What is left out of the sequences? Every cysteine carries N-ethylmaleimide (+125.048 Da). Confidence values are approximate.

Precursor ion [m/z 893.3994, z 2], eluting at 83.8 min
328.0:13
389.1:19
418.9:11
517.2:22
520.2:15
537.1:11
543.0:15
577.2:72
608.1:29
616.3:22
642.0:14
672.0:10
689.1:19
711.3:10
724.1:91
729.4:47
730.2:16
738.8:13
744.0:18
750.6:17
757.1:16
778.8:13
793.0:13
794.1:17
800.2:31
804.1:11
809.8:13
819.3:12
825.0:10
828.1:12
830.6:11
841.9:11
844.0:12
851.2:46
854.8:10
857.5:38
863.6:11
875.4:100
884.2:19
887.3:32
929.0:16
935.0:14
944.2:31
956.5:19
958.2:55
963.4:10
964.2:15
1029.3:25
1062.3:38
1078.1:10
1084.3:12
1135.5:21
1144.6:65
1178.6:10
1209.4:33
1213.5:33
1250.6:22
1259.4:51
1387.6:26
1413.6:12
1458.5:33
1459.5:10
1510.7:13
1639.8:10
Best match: VCAQDDAAYFGMITR (0.99)
Modifications: only the fixed ones; Molecular formula: C77H116N20O25S2; Error: -1.1 ppm; Bond coverage: 13 of 14; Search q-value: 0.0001
Peak assignments: 389.1 -> y3 | 520.2 -> y4 | 577.2 -> y5 | 724.1 -> y6 | 887.3 -> y7 | 958.2 -> y8 | 1029.3 -> y9 | 1144.6 -> y10 | 1259.4 -> y11 | 1387.6 -> y12 | 1458.5 -> y13 | 844.0 -> y14 2+ | 328.0 -> b2 | 642.0 -> b5 | 757.1 -> b6 | 828.1 -> b7 | 1062.3 -> b9 | 1209.4 -> b10 | 1510.7 -> b13 | 884.2 -> p-H2O 2+ | 1459.5 -> y13 isotope

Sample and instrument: Peptides were produced with trypsin as the protease. Fragmentation was carried out by CID, with Orbitrap Fusion Lumos as the instrument. Expect fragment mass errors of up to 0.5 m/z.